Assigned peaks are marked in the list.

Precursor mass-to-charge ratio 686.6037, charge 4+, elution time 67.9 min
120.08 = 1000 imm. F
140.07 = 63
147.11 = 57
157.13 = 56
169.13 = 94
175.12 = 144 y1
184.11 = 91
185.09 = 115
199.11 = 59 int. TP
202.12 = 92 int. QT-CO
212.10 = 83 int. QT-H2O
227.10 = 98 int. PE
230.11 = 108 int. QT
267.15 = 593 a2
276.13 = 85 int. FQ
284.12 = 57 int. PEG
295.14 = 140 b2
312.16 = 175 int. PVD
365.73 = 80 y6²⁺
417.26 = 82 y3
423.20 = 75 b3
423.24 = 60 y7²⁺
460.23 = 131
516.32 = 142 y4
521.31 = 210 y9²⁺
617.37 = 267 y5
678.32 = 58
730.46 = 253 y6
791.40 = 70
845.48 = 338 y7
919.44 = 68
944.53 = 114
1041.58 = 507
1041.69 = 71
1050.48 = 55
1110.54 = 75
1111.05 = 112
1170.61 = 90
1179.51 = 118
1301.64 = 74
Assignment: FFQTPEGLSHGIQMEPVDLTVNKR (0.90)
Calculated monoisotopic mass: 2742.3799 Da
Mass error: +2.1 ppm
Explained intensity: 67%
Species: Homo sapiens
Observed mass: 2742.386 Da
Residues the ladder does not order: T4-E15, P16-V17, N22-K23

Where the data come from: The sample was sourced from Homo sapiens. Proteolysis: trypsin. Acquired with HCD fragmentation.